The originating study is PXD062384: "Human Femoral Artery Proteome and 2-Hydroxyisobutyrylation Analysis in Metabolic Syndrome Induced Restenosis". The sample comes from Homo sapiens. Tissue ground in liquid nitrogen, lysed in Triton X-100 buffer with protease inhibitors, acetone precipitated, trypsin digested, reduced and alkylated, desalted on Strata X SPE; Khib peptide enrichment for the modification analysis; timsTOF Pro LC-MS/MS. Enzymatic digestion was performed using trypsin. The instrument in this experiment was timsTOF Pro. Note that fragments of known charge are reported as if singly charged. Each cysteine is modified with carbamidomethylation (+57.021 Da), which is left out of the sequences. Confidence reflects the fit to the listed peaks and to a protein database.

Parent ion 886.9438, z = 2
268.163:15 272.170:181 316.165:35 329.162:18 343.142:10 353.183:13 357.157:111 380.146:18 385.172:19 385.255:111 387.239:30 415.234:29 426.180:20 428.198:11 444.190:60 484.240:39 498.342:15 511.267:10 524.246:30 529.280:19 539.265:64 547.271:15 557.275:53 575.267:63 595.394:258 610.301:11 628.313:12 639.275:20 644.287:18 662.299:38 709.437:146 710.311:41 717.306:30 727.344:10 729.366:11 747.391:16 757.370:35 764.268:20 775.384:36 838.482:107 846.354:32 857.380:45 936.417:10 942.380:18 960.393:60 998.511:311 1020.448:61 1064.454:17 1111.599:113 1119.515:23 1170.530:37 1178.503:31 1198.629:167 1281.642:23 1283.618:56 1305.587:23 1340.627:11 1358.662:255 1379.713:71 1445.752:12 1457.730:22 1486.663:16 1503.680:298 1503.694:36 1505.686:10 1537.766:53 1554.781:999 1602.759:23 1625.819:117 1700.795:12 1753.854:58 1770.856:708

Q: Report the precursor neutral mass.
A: The neutral mass is 1771.873 Da, from (m/z − 1.00728) × 2.

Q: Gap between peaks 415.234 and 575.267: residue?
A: That is a gap of 160.033, so it matches cysteine (C) with carbamidomethylation (residue mass 160.031).

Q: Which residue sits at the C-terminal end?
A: R, that is, arginine.

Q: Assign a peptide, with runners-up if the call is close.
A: FAPVCSICENPIIPR
Certainty: 99%

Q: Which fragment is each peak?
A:
mz,ion
272.170,y2
385.255,y3
498.342,y4
595.394,y5
709.437,y6
838.482,y7
998.511,y8
1111.599,y9
1198.629,y10
1358.662,y11
1457.730,y12
729.366,y12 2+
1554.781,y13
1625.819,y14
316.165,b3
415.234,b4
575.267,b5
662.299,b6
775.384,b7
1064.454,b9
1178.503,b10
1537.766,y13-NH3
644.287,b6-H2O
757.370,b7-H2O
387.239,a4
547.271,a5
747.391,a7
357.157,int PVC
428.198,int APVC
444.190,int PVCS
557.275,int PVCSI
717.306,int PVCSIC